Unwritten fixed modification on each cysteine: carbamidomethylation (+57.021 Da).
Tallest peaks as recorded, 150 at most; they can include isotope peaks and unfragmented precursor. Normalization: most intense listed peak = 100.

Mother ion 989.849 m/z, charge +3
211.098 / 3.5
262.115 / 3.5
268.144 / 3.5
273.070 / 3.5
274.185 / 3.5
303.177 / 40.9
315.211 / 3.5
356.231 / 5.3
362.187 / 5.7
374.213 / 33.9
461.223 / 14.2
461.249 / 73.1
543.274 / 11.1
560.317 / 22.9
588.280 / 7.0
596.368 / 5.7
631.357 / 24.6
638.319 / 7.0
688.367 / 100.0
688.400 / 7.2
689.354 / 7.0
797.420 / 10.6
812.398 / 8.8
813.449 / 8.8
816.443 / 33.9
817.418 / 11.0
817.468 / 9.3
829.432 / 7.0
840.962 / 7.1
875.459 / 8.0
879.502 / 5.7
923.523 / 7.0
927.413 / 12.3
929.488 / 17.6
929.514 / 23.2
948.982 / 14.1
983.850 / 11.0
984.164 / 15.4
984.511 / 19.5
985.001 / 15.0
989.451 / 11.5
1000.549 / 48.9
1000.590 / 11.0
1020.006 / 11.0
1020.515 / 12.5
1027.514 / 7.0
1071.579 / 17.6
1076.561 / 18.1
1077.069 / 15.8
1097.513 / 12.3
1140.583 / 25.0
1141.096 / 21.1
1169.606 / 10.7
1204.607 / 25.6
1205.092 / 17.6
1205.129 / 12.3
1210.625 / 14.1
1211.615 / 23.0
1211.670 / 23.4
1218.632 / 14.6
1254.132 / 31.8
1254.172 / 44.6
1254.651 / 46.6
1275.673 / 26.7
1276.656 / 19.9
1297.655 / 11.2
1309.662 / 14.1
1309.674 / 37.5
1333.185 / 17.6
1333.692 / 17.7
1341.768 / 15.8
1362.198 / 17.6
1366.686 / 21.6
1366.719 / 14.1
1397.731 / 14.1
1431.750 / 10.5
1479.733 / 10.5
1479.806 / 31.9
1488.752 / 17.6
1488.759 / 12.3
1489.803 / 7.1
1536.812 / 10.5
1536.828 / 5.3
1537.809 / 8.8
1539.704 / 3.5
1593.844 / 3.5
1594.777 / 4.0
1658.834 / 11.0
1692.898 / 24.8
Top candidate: TADVRPGDDVAIVGLGGVGM(+15.99)AALQGAVSAGAR
Match confidence: near certain
Modified residues: oxidation on M20 | Intensity explained: 64% | Precursor neutral mass: 2966.525 Da | Residues whose order the peaks leave open: T1-D8, V10-A11, G30-R32
What each peak is:
- y8, 688.367
- y5, 461.249
- y11, 1000.549
- y3, 303.177
- b13, 1309.674
- y4, 374.213
- y9, 816.443
- b15, 1479.806
- b27^2, 1254.132
- y14, 1275.673
- b26^2, 1204.607
- b24^2, 1140.583
- b18, 1692.898
- y7, 631.357
- y10, 929.514
- y6, 560.317
- b14, 1366.686
- b21^2, 984.511
- b23^2, 1076.561
- b29^2 M+1, 1333.692
- b29^2, 1333.185
- y12, 1071.579
- b23^2 M+1, 1077.069
- precursor-17^3, 984.164
- y13, 1218.632
- b12, 1210.625
- b20^2, 948.982
- b22^2 M+1, 1020.515
- b9, 927.413
- b11, 1097.513
- y17, 1488.759
- b28^2, 1297.655
- precursor-18^3, 983.850
- b22^2, 1020.006
- y19, 1658.834
- b17^2, 797.420
- y16, 1431.750
- b16, 1536.812
- b8, 812.398
- b16 M+1, 1537.809
- b19^2, 875.459
- y14^2, 638.319
- b17, 1593.844

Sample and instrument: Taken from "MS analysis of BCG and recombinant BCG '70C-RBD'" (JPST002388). Sample conditions: organism: Mycobacterium bovis BCG; medium: Sauton medium; extract: SDS-PAGE gel band, in-gel trypsin digest. The proteins underwent trypsin digestion. For these measurements the instrument was TripleTOF 5600.